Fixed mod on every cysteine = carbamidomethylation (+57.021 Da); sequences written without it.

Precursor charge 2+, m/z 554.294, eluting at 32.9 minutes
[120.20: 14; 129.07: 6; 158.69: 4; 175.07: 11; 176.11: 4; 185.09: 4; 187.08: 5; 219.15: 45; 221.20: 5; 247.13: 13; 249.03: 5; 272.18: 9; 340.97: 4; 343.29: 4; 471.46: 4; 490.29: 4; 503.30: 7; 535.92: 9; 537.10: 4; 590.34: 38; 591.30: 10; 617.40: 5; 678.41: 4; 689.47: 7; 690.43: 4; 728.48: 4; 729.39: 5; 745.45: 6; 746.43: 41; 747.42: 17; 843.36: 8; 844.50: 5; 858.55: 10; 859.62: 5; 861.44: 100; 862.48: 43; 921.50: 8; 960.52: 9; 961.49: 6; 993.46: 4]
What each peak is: 175.07 -> y_1; 219.15 -> a_2; 247.13 -> b_2; 490.29 -> a_5; 503.30 -> y_4; 590.34 -> y_5; 591.30 -> y_5 iso1; 678.41 -> a_7; 689.47 -> y_6; 690.43 -> y_6 iso1; 728.48 -> y_7-H2O; 729.39 -> y_7-NH3; 746.43 -> y_7; 747.42 -> y_7 iso1; 843.36 -> y_8-H2O; 861.44 -> y_8; 862.48 -> y_8 iso1; 960.52 -> y_9; 961.49 -> y_9 iso1
Top candidate: FVDGVSTVQR
Confidence: confident, 99%
PTMs: none | Monoisotopic mass: 1106.5720 Da | Share of listed intensity explained: 75% | Bond coverage: 7 of 9 | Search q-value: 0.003 | Residues whose order the peaks leave open: T7-Q9

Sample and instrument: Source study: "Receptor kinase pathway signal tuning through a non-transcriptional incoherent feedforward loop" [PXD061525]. The sample originates from Arabidopsis thaliana. Recorded for this sample: treatment: CLE45 peptide; material: roots; dose: 20 nM; time: 3 h treatment; extract: anti-GFP immunoprecipitate, gel lane 15-250 kDa. Enzyme: trypsin. The instrument was Orbitrap Fusion. Expect fragment mass errors of up to 0.5 m/z.